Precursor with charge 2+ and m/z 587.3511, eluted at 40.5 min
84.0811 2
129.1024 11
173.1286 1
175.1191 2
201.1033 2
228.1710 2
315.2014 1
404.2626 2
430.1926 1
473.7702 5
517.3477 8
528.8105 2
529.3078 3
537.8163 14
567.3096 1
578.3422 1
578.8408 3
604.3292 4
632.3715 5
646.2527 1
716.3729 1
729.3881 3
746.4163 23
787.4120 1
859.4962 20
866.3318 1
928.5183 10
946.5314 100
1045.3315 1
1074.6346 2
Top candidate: VKSLNDITKR
Confidence: near certain
Modifications: none
Elemental formula: C50H92N16O16
Theoretical neutral mass: 1172.6877 Da
Mass error: -0.1 ppm
Bonds covered: 8 of 9
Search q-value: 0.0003
Protein match: ATP synthase peripheral stalk subunit OSCP, mitochondrial (Atp5po, Q9DB20)
Location: 89-98
Organism: Mus musculus
Peak assignments: imm K-17 84.0811 | y1 175.1191 | b2 228.1710 | b3 315.2014 | y3 404.2626 | int. SLND 430.1926 | y8^2 473.7702 | y4 517.3477 | y9-18^2 528.8105 | y9-17^2 529.3078 | y9^2 537.8163 | precursor-18^2 578.3422 | precursor-17^2 578.8408 | y5 632.3715 | y6-17 729.3881 | y6 746.4163 | y7 859.4962 | y8-18 928.5183 | y8 946.5314 | y9 1074.6346

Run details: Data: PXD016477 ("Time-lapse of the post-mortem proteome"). Sample species: Mus musculus. Digestion protease: trypsin. The measurements were made on Q Exactive.